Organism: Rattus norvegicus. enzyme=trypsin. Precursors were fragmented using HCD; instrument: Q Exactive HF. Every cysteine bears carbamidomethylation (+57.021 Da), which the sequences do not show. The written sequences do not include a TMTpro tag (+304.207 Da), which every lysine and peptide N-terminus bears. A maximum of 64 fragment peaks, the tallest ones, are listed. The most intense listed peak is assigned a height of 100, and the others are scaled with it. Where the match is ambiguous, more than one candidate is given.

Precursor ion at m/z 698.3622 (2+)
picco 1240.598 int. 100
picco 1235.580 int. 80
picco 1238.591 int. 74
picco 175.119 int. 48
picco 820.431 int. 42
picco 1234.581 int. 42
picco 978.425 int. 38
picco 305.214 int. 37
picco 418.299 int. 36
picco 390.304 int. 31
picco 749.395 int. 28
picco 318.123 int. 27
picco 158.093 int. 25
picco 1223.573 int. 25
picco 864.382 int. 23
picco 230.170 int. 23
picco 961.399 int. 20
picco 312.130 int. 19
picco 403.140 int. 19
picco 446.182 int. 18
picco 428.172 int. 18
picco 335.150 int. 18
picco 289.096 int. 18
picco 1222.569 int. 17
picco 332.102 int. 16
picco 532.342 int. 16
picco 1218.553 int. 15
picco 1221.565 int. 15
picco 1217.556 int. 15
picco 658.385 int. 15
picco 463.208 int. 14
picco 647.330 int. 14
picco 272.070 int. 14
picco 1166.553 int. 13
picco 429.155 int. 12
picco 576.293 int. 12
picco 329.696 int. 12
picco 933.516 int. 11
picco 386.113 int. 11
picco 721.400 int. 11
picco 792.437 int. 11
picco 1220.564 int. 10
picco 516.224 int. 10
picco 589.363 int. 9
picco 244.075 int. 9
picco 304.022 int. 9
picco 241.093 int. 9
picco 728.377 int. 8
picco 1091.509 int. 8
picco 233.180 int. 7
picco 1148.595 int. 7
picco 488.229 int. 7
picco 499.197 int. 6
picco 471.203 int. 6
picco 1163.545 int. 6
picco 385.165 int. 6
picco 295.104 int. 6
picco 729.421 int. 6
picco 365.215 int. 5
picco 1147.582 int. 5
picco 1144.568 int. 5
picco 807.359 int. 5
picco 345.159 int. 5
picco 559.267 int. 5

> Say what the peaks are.
175.119 y1
335.150 y2
463.208 y3
576.293 y4
647.330 y5
807.359 y6
864.382 y7
978.425 y8
418.299 b1
532.342 b2
589.363 b3
749.395 b4
820.431 b5
933.516 b6
158.093 y1-NH3
318.123 y2-NH3
446.182 y3-NH3
559.267 y4-NH3
961.399 y8-NH3
390.304 a1
721.400 a4
792.437 a5
289.096 int. GCA
332.102 int. NGC
345.159 int. CAI
403.140 int. NGCA
305.214 cleaved tag

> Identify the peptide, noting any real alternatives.
INGCAIQCR
How sure: very high, 99%

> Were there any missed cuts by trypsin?
No missed cleavages.

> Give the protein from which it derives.
Pyruvate carboxylase, mitochondrial (Pc, P52873), residues 369 to 377.

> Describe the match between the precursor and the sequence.
The error is +1.1 ppm relative to the theoretical m/z of 698.3614.

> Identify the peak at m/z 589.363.
You are looking at b3 at m/z 589.363, which corresponds to the first 3 residues (ING), charge 1+.